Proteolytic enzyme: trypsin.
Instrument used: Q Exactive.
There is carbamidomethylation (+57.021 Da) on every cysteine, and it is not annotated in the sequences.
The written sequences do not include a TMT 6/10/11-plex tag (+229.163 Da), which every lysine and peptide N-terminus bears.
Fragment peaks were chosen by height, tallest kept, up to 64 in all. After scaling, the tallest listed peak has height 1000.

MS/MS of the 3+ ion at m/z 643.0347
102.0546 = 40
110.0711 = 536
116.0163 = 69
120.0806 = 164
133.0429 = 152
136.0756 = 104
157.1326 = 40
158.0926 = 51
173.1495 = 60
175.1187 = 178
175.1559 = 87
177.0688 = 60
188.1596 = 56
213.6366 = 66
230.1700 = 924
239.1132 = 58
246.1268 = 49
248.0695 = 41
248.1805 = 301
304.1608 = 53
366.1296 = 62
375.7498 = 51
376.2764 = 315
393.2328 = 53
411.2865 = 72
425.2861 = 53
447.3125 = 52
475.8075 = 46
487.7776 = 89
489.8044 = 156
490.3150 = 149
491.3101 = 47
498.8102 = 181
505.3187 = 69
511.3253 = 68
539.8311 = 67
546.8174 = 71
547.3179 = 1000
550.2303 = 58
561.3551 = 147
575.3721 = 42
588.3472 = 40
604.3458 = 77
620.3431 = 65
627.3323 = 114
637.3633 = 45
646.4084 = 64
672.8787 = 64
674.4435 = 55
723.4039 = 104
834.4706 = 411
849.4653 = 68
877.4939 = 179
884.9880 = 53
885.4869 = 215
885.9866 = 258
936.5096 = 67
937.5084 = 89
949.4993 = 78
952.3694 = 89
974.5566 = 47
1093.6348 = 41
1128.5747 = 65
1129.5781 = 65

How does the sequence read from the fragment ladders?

Precursor (3+) at m/z 643.0347: neutral mass 1926.082 Da.

y ions, from the C-terminus, starting at water plus a proton (19.018):
y1 376.2764: +357.2586 = K(+229.16)
y2 490.3150: +114.0386 = N
y3 561.3551: +71.0401 = A
y4 674.4435: +113.0884 = L/I
y5 834.4706: +160.0271 = C(+57.02)
y6 949.4993: +115.0287 = tentatively D
From the last y ion up to MH+: 977.59 = a gap that this step does not resolve

Reading the b ions from the N-terminus, with a proton (1.007) as the start:
b1 393.2328: +392.2255 = Y with the terminal +229.16
b? 1093.6348: +700.4020 = a gap that this step does not resolve

From b 393.2328, y 949.4993 and the neutral mass: 585.36 = a gap that this step does not resolve

Combined: Y[585.36][115.0287]CLANK. These steps give only the mass of each gap. Mass does not tell L from I, so L stands for either.

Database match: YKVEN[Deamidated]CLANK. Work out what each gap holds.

585.36: K[TMT6plex]VE, 585.369 by calculation
115.0287: N[Deamidated], 115.027 by calculation
Whole peptide: calculated 1926.085 Da, measured 1926.082.

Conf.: 0.99
Identified fragments:
376.2764: y1
490.3150: y2
561.3551: y3
674.4435: y4
834.4706: y5
949.4993: y6
393.2328: b1
375.7498: b2 2+
425.2861: b3 2+
489.8044: b4 2+
1093.6348: b5
547.3179: b5 2+
627.3323: b6 2+
637.3633: prec-NH3 3+
102.0546: Imm-E
133.0429: Imm-C(cam)
136.0756: Imm-Y
230.1700: tag ion